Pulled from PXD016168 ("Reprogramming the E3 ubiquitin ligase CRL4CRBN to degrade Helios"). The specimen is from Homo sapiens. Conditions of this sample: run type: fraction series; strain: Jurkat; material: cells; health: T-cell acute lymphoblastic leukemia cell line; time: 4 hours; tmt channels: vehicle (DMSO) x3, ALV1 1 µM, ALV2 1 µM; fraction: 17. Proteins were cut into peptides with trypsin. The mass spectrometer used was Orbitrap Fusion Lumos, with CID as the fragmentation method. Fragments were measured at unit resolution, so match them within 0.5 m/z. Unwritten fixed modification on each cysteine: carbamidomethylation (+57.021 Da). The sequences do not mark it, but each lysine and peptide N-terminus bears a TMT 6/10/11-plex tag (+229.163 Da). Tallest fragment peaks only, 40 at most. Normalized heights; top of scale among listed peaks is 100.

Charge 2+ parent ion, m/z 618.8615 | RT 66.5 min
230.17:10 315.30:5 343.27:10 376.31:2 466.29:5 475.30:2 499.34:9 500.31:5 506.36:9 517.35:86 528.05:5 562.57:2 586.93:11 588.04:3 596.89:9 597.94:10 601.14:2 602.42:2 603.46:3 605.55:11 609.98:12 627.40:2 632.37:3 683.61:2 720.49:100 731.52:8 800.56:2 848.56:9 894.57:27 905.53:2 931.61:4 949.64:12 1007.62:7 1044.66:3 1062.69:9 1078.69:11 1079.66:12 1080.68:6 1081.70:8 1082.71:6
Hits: {"LYVDQTLR": 0.99}
Formula: C53[13C]4H94N13[15N]O16 | Calculated monoisotopic mass: 1235.7077 Da | Backbone bonds with an ion: 7 of 7 | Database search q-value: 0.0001 | Protein: BBSome complex member BBS1 (BBS1, Q8NFJ9) | Measured neutral mass: 1235.708 Da | Order taken from the database: none
Peak annotations:
315.30 a1
343.27 b1
499.34 y4-H2O
506.36 b2
517.35 y4
605.55 b3
609.98 prec-H2O++
632.37 y5
720.49 b4
731.52 y6
848.56 b5
894.57 y7
931.61 b6-H2O
949.64 b6
1044.66 b7-H2O
1062.69 b7